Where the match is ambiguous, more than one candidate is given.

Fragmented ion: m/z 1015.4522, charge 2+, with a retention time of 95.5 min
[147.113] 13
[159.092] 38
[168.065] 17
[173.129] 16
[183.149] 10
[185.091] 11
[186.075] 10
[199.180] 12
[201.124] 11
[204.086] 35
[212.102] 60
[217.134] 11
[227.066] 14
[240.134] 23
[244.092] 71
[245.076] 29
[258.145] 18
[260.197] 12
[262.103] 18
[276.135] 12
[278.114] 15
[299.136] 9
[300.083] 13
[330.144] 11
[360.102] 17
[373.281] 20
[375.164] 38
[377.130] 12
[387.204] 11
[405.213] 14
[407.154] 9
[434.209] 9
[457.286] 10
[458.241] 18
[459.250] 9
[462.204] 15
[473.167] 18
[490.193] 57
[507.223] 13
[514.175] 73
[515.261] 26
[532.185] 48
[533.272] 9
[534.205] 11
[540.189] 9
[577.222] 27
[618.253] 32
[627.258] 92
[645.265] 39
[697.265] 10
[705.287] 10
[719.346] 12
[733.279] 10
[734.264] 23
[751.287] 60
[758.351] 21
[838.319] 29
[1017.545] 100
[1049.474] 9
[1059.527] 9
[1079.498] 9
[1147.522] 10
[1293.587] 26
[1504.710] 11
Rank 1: IGSIFGAWC[+57.0215]SLSPNYDQD (probable)
Formula: C90H128N22O30S | Calculated monoisotopic mass: 2028.8887 Da | Error: +0.5 ppm | Explained intensity: 36% | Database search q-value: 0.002 | Residues whose order the peaks leave open: I1-S3, I4-S10, P13-N14, Q17-D18
Annotated peaks:
immonium W: 159.09
b3-H2O: 240.13
y2-H2O: 244.09
y2-NH3: 245.08
b3: 258.15
y2: 262.10
internal FGA: 276.14
internal SPN: 299.14
y3-NH3: 360.10
internal PNY: 375.16
y3: 377.13
internal GSIF: 405.21
internal YDQ: 407.15
internal PNYD: 490.19
y4: 540.19
internal PNYDQ: 618.25
y6-H2O: 733.28
y6-NH3: 734.26
y6: 751.29
y7: 838.32
b10: 1079.50

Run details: Source organism: Ovis aries. Experimental condition: strain: hair sheep. The protease used was trypsin. Instrument | Q Exactive Plus.